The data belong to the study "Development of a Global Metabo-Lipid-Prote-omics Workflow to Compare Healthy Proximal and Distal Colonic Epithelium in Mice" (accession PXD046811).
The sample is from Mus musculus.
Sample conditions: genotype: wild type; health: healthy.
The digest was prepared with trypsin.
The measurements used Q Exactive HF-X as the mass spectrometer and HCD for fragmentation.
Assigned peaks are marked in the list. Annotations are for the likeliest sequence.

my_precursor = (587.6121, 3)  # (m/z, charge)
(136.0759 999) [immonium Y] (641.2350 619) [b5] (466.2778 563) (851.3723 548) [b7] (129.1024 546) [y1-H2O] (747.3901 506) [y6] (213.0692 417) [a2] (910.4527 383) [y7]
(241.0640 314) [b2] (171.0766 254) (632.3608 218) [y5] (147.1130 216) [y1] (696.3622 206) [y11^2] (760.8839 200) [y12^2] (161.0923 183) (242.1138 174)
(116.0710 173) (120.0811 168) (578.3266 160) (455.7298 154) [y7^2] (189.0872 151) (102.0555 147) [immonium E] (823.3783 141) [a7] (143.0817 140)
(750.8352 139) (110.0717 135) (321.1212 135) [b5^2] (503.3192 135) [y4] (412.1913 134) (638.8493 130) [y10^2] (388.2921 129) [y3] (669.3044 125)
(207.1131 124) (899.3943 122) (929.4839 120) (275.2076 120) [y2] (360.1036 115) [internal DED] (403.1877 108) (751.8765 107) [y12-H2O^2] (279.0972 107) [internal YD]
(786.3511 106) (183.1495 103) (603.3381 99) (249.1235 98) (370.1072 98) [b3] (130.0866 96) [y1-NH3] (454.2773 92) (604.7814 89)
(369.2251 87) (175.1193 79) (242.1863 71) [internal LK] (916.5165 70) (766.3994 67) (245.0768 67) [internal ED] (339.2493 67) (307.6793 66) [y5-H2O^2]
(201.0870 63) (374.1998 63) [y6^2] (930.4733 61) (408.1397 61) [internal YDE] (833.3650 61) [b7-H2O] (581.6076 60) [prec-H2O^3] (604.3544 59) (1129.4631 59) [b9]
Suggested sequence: C[Pyro-carbamidomethyl]PEDRPIYDEDLKK (75%)
Neutral mass: 1759.814 Da